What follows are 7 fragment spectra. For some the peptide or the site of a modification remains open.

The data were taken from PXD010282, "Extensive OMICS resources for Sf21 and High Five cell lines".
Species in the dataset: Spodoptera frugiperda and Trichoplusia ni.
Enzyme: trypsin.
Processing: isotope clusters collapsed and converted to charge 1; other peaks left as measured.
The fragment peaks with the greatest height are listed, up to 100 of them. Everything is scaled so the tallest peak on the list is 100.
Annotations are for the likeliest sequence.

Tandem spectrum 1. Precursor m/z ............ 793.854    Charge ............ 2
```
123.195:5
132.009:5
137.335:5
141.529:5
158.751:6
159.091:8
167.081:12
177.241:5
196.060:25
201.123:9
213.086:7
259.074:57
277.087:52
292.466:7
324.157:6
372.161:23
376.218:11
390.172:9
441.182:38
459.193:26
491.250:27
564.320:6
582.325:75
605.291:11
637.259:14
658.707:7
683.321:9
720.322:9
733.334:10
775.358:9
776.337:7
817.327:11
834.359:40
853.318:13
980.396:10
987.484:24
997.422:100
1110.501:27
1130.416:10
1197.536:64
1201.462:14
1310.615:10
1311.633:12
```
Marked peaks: y9 (997.422), y11 (1197.536), b2-H2O (259.074), b2 (277.087), y8 (834.359), y5 (491.250), y10 (1110.501), b4-H2O (459.193), b3-H2O (372.161), y4 (376.218), y8-NH3 (817.327), y6 (605.291), y12 (1310.615), y9-NH3 (980.396), y2-NH3 (201.123), y7 (720.322), b3 (390.172), b2-CH4SO (213.086)
Proposed sequence: EM[+15.9949]LSIYNDNN[+0.9840]GTAK, confident, 98%
Bond coverage: 9 of 13
Observed mass: 1585.693 Da
Stretches of unproven order: E1-M2, G11-K14

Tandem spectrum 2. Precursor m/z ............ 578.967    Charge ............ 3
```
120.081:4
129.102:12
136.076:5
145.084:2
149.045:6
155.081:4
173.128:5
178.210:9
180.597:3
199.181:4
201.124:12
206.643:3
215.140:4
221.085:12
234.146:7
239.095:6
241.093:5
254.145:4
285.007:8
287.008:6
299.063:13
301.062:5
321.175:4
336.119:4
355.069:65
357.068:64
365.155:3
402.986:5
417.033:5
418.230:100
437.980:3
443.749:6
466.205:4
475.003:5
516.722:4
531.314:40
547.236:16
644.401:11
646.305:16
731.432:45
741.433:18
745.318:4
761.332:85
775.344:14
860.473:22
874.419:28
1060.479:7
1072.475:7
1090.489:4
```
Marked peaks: y4 (418.230), b7 (761.332), y7 (731.432), y5 (531.314), b8 (874.419), y8 (860.473), b6 (646.305), b5 (547.236), y1-H2O (129.102), internal SI (201.124), y6 (644.401), y2 (234.146), b10-H2O (1072.475), internal SI-CO (173.128), b10 (1090.489), y3 (321.175)
Proposed sequence: KDSSEVDLESILPSSK at M+1, confident, 99%
Bond coverage: 10 of 15
Observed mass: 1733.879 Da (M+1 peak)
Stretches of unproven order: K1-E5, S15-K16

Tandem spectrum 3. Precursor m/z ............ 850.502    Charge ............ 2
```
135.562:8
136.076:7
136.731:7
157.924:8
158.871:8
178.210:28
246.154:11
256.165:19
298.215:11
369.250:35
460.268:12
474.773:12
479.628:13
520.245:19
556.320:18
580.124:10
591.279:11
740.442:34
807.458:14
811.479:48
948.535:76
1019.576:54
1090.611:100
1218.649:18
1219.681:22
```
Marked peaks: y12 (1090.611), y10 (948.535), y11 (1019.576), y9 (811.479), b4 (369.250), y8 (740.442), internal LAA (256.165), y6 (556.320), y10++ (474.773), b3 (298.215), y2 (246.154)
Proposed sequence: LLAALQAAHAALPAAAAR, confident, 99%
Bond coverage: 9 of 17
Observed mass: 1698.989 Da
Stretches of unproven order: L1-A3, L5-Q6, A11-L12, P13-A16, A17-R18

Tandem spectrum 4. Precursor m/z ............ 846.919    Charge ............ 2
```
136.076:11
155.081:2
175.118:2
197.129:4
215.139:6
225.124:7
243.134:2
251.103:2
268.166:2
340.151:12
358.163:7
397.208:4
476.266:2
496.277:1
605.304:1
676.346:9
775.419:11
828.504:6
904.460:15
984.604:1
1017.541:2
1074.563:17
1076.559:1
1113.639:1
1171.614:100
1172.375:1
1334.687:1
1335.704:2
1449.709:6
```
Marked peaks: y11 (1171.614), y10 (1074.563), y8 (904.460), b3-H2O (340.151), imm. Y (136.076), y7 (775.419), y6 (676.346), b2-H2O (225.124), b3 (358.163), a2 (215.139), y13 (1449.709), internal PGLE (397.208), internal PG (155.081), y1 (175.118), internal PGL (268.166), y4 (476.266), y9 (1017.541), b2 (243.134), y5 (605.304), y12 (1334.687), internal PGLEV (496.277)
Proposed sequence: ELDYPGLEVAEMAVR at M+1, confident, 99%
Bond coverage: 11 of 14
Observed mass: 1691.823 Da (M+1 peak)
Stretches of unproven order: E1-L2, M12-V14

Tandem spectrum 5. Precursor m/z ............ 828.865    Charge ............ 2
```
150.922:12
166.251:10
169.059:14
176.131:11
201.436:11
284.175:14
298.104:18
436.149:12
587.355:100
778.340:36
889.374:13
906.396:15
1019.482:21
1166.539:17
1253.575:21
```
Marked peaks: y6 (778.340), y10 (1253.575), y8 (1019.482), b3-H2O (298.104), y9 (1166.539), y7 (906.396), b2-H2O (169.059), y2 (284.175), y7-NH3 (889.374)
Proposed sequence: EGESSFLQSEDYHK at M+1, fairly confident, 90%
Bond coverage: 6 of 13
Observed mass: 1655.715 Da (M+1 peak)
Stretches of unproven order: E1-S4, S9-Y12, H13-K14

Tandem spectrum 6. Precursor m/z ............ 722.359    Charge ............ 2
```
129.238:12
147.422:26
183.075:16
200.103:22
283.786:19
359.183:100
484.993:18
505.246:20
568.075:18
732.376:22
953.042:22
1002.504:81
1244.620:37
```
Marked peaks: y2-H2O (359.183), y8 (1002.504), y10 (1244.620), b2 (200.103), y5 (732.376), y3 (505.246), b2-NH3 (183.075)
Proposed sequence: AQNQGNVQVQW[+15.9949]R, tentative, 40%; or another sequence or form, tentative, 60%
Observed mass: 1442.703 Da

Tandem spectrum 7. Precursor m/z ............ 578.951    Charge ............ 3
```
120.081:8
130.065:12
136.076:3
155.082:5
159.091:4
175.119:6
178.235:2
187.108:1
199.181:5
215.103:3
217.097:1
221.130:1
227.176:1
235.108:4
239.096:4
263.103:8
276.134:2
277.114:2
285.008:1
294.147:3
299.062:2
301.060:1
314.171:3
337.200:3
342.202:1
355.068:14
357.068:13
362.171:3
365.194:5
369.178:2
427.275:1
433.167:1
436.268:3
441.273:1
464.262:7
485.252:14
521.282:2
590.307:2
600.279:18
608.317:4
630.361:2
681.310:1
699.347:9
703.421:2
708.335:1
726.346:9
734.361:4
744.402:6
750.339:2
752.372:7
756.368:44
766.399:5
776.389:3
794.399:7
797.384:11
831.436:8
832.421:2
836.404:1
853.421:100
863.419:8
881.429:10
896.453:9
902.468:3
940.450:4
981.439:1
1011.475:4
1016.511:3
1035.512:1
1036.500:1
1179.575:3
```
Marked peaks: y7 (853.421), y6 (756.368), y4 (600.279), y3 (485.252), b9 (881.429), y5 (699.347), b9-H2O (863.419), imm. F (120.081), b5 (464.262), b8 (794.399), y1 (175.119), a8 (766.399), internal PG (155.082), b4 (365.194), imm. W (159.091), b7 (608.317), y8 (940.450), a5 (436.268), a4 (337.200), b8-H2O (776.389), imm. Y (136.076), internal VD (215.103), internal PGVD (369.178), b6 (521.282), b7-H2O (590.307), internal VD-CO (187.108)
Proposed sequence: LGGHVGSWSPGVDYFR at M+1, confident, 99%
Bond coverage: 11 of 15
Observed mass: 1733.831 Da (M+1 peak)
Stretches of unproven order: L1-H4, Y14-F15